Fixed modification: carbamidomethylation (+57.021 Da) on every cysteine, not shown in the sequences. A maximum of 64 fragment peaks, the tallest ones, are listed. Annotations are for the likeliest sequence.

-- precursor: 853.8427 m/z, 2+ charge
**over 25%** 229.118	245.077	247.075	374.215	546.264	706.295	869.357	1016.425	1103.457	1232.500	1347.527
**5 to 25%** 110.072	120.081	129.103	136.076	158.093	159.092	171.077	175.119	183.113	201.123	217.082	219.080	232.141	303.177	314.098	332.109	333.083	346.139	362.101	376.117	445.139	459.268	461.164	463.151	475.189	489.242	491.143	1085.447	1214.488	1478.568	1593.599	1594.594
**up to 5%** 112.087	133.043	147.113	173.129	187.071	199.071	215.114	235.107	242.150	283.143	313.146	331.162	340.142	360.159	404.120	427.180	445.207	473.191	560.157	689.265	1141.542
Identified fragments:
175.119,y1 +R
232.141,y2 +G
303.177,y3 +A
374.215,y4 +A
489.242,y5 +D
546.264,y6 +G
706.295,y7 +C
869.357,y8 +Y
1016.425,y9 +F
1103.457,y10 +S
1232.500,y11 +E
1347.527,y12 +D
1478.568,y13 +M
1593.599,y14 +D
229.118,b2 +ID
360.159,b3 +M
475.189,b4 +D
158.093,y1-NH3
215.114,y2-NH3
689.265,y7-NH3
1085.447,y10-H2O
1214.488,y11-H2O
201.123,a2
187.071,internal DA
199.071,internal ES-H2O
217.082,internal ES
219.080,internal DM-CO
235.107,internal SF
245.077,internal DE
247.075,internal DM
314.098,internal DES-H2O
332.109,internal DES
362.101,internal DMD
376.117,internal MDE
463.151,internal MDES
491.143,internal DMDE
112.087,imm(R-NH3)
120.081,imm(F)
133.043,imm(C(cam))
136.076,imm(Y)
1594.594,y14 isotope
Assignment: IDMDESFYCGDAAGR
Assignment confidence: confident, 99%
Calculated mass: 1705.6712 Da | Share of listed intensity explained: 88% | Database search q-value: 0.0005 | Order not shown by the fragments: none

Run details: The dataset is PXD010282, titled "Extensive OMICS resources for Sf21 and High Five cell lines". The study's record names Spodoptera frugiperda and Trichoplusia ni. Recorded for this sample: strain: Sf21; material: cells; extract: tryptic peptides, high pH reversed-phase prefractionated; method: MaxQuant Andromeda peak list, HCD FTMS. Protease used: trypsin. Peaks come from MaxQuant's processed lists, in which most multiply charged fragments are given as 1+.